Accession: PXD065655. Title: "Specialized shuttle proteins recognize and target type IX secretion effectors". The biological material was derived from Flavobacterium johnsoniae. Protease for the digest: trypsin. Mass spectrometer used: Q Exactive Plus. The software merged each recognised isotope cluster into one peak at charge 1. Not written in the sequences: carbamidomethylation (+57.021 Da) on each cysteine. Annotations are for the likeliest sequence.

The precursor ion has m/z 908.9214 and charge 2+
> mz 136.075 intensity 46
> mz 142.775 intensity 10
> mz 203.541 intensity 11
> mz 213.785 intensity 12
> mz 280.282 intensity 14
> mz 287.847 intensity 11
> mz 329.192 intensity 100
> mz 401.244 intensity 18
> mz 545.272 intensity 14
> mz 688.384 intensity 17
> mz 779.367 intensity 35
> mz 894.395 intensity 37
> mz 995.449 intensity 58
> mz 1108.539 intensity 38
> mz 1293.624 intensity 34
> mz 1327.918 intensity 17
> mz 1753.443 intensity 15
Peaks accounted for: 329.192 (y3+), 545.272 (y5+), 779.367 (y7+), 894.395 (y8+), 995.449 (y9+), 1108.539 (y10+), 1293.624 (y13+), 136.075 (Imm-Y)
Putative peptide: TAYSTGGAITN[+0.9840]AYTN[+0.9840]GPR
P(correct): 0.90
Mods: deamidation on N11 and deamidation on N15 | Theoretical neutral mass: 1815.8275 Da | Precursor error: +0.4 ppm | Share of listed intensity explained: 75% | Backbone bonds with an ion: 7 of 17 | Stretches of unproven order: T1-T5, G6-A8, A12-Y13, T14-N15, G16-R18